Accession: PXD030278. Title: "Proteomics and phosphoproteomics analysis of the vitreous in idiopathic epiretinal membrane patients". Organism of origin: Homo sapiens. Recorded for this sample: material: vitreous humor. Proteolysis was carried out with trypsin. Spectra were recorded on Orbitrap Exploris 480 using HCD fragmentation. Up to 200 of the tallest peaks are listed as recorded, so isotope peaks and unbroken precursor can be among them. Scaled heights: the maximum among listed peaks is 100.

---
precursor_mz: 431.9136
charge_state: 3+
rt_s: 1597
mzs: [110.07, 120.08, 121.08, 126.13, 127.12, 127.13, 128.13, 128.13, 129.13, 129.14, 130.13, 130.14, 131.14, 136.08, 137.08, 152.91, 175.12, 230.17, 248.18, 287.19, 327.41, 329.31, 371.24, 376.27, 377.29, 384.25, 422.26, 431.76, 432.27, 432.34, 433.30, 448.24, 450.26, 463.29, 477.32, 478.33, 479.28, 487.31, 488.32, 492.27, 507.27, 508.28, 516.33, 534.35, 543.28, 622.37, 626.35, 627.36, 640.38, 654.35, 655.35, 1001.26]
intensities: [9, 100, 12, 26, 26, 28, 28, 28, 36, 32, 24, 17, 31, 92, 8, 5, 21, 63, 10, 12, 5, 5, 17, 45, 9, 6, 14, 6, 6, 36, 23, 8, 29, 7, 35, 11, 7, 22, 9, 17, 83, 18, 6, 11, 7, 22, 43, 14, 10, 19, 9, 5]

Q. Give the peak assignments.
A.
imm(F): 120.08
imm(Y): 136.08
b3: 507.27
intact tag: 230.17
y1: 376.27
a4: 626.35
reporter ion: 129.13
y2: 477.32
reporter ion: 129.14
reporter ion: 131.14
reporter ion: 128.13
reporter ion: 127.13
reporter ion: 128.13
reporter ion: 126.13
reporter ion: 127.12
reporter ion: 130.13
y3-H2O: 622.37
b4: 654.35
b3 M+1: 508.28
reporter ion: 130.14
a2: 422.26
a4 M+1: 627.36
b1: 287.19
imm(F) M+1: 121.08
y2 M+1: 478.33
y3: 640.38
b4 M+1: 655.35
imm(Y) M+1: 137.08
a3: 479.28

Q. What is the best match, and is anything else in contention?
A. (+229.16)-GYGFYTK(+229.16)
How sure: confident

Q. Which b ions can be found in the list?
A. b1, b3 and b4.

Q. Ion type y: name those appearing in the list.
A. y1, y2 and y3.

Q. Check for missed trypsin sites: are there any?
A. Missed sites: 0.

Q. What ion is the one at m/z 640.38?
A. m/z 640.38 = y3; the last 3 residues (YTK), charge 1+.